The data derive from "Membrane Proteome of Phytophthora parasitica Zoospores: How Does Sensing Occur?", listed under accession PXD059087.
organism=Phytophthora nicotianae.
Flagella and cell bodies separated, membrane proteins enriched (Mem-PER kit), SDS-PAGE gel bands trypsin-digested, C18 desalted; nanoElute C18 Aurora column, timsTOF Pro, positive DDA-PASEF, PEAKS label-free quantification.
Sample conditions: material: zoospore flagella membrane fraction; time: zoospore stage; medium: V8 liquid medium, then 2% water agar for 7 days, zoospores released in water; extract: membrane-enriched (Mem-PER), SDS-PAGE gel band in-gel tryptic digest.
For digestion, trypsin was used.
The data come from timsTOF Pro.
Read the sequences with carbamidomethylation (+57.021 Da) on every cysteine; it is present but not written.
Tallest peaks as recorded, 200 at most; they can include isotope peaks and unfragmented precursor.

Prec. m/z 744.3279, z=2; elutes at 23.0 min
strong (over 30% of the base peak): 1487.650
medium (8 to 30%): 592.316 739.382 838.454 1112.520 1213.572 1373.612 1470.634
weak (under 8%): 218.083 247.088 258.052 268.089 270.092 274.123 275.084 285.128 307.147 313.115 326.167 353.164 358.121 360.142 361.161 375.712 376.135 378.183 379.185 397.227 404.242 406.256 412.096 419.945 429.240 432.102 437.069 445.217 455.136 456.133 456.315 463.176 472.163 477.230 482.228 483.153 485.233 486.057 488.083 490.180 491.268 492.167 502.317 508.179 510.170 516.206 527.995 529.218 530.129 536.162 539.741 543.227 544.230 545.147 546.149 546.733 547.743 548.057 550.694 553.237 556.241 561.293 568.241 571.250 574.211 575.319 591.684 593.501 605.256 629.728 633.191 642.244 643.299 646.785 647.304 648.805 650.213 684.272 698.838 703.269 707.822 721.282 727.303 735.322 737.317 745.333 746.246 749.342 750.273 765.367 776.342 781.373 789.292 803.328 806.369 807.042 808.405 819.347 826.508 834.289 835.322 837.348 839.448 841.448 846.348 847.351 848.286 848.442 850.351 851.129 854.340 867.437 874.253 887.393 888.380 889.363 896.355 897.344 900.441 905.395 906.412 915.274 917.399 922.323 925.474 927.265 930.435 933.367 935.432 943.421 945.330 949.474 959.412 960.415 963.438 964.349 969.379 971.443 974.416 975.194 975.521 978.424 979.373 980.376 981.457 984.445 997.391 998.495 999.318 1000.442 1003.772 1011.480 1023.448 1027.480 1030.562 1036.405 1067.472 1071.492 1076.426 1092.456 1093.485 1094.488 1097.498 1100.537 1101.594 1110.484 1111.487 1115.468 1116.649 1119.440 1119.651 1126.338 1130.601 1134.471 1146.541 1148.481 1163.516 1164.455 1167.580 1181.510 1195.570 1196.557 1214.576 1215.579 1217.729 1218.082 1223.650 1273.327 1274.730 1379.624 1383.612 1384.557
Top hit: NCTNCVFTIACK (0.99)
Modified residues: only the fixed ones
Theoretical neutral mass: 1486.6367 Da
Error: +3.1 ppm
Share of listed intensity explained: 58%
Order not shown by the fragments: C11-K12
Marked peaks:
mz,ion
307.147,y2
378.183,y3
491.268,y4
592.316,y5
739.382,y6
838.454,y7
998.495,y8
1112.520,y9
1213.572,y10
1373.612,y11
275.084,b2
376.135,b3
490.180,b4
650.213,b5
896.355,b7
997.391,b8
1110.484,b9
1181.510,b10
361.161,y3-17
981.457,y8-17
1195.570,y10-18
1196.557,y10-17
258.052,b2-17
358.121,b3-18
472.163,b4-18
633.191,b5-17
979.373,b8-18
1092.456,b9-18
1163.516,b10-18
247.088,a2
735.322,prec-18^2
1487.650,prec
536.162,CTNC internal
379.185,y3 M+1
980.376,b8-18 M+1
1111.487,b9 M+1
1214.576,y10 M+1
1215.579,y10 M+2